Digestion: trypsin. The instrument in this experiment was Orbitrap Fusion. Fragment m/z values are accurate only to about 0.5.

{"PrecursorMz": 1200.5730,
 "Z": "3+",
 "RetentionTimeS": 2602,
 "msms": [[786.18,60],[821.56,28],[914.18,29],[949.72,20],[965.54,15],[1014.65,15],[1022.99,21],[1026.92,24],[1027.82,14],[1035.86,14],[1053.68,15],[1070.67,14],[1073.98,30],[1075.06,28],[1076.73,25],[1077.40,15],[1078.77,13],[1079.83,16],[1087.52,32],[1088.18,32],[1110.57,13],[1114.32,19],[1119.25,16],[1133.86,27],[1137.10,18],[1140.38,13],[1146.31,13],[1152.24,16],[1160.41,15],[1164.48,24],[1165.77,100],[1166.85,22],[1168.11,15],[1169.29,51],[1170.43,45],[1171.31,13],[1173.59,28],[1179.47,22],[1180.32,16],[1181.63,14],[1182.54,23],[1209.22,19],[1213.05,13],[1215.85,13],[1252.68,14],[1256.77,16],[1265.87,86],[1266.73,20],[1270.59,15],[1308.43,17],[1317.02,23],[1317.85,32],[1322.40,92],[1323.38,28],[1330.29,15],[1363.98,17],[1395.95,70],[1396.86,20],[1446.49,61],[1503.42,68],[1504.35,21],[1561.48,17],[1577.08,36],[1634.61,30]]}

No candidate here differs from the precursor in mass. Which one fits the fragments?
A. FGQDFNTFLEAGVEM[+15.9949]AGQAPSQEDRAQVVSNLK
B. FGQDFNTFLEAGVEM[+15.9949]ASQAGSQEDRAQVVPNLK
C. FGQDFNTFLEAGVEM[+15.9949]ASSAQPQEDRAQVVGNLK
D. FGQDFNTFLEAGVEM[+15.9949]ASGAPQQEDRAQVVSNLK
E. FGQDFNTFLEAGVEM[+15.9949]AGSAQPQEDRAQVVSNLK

Candidate A. Matched fragment ions of the b and y series: 18 for A, 16 for B, 15 for C, 16 for D and 16 for E.

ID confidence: 0.99
Annotation: 786.18 is y14++, 821.56 is y15++, 914.18 is y17++, 949.72 is y18++, 1014.65 is y9+, 1022.99 is y19++, 1070.67 is b9+, 1087.52 is y20++, 1137.10 is y21++, 1165.77 is y22++, 1182.54 is b10-NH3+, 1265.87 is y24++, 1270.59 is b11+, 1322.40 is y25++, 1395.95 is y26++, 1446.49 is y27++, 1503.42 is y28++, 1577.08 is y29++, 1634.61 is y30++